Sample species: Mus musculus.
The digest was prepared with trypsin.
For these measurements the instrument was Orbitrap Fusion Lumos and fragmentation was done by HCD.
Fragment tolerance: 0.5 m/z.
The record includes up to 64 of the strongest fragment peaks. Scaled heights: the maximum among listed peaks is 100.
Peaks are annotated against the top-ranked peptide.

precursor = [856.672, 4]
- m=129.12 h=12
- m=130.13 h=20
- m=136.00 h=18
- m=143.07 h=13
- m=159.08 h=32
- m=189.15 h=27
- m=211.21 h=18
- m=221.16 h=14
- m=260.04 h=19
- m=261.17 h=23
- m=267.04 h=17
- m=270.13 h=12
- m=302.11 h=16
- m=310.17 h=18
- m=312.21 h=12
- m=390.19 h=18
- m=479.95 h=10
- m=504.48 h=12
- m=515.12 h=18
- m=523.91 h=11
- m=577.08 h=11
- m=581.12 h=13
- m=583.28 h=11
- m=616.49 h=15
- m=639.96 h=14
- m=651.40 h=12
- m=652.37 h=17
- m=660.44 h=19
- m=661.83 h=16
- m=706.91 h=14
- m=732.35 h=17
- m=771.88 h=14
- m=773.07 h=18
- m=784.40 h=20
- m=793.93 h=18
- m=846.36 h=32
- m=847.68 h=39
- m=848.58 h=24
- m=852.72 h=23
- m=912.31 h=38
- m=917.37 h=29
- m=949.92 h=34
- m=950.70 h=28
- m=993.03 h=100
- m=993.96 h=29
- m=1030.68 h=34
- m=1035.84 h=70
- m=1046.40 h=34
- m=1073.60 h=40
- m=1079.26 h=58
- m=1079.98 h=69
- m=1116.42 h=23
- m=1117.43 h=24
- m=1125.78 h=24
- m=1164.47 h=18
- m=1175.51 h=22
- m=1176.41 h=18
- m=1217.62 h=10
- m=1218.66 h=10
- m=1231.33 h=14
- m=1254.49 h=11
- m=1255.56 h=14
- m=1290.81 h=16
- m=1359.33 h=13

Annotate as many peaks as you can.
- y2 +NK, 261.17
- y3 +E, 390.19
- y6 +NDL, 732.35
- y7 +N, 846.36
- y8 +A, 917.37
- y9 +E, 1046.40
- y9^2, 523.91
- y10 +E, 1175.51
- y14^2, 793.93
- y24^3, 912.31
- y25^3 +L, 949.92
- y26^3 +E, 993.03
- y27^3 +Q, 1035.84
- y28^3 +M, 1079.26
- b2 +ST, 189.15
- b5 +MQE, 577.08
- b11^2, 616.49
- y1-18, 129.12
- b3-18, 302.11
- imm. Y, 136.00
- y10 13C, 1176.41

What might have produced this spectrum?
STMQELNSRLASYLDKVQALEEANNDLENK, very high

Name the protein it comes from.
Keratin, type I cytoskeletal 9 (KRT9, P35527, Homo sapiens), residues 155 to 184.

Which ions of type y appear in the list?
y2, y3, y6, y7, y8, y9, y10, y14, y24, y25, y26, y27 and y28.

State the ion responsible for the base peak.
It is y26^3 at m/z 993.03: the last 26 residues (ELNSRLASYLDKVQALEEANNDLENK), charge 3+.

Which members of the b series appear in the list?
b2, b5 and b11.